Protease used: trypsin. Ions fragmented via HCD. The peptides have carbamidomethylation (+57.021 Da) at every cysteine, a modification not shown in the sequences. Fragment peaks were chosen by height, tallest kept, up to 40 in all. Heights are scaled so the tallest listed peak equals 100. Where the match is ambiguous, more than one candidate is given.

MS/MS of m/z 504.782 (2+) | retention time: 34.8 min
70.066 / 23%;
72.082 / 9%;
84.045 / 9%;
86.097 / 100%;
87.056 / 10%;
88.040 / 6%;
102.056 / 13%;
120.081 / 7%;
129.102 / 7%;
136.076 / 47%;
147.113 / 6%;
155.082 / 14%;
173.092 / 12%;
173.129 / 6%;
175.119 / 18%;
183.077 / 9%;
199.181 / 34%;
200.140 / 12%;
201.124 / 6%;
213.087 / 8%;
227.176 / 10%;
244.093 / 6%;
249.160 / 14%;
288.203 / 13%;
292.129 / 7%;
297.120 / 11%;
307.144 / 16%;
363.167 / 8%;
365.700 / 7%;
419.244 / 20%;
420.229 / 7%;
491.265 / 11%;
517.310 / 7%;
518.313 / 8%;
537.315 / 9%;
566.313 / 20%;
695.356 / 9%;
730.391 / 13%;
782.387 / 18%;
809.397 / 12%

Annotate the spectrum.
y1 +K at 147.11, y2 +C at 307.14, y3 +L at 420.23, y4 +A at 491.27, y6 +YQ at 782.39, b2 +LL at 227.18, y1-H2O at 129.10, a2 at 199.18, internal YQ at 292.13, internal YQA at 363.17, Q-NH3 immonium at 84.05, L/I immonium at 86.10, Y immonium at 136.08

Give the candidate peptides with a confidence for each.
LLYQALCK, 0.99

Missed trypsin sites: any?
None present.

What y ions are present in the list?
y1, y2, y3, y4 and y6.

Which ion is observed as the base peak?
m/z 86.097 is L/I immonium: the immonium ion of leucine or isoleucine.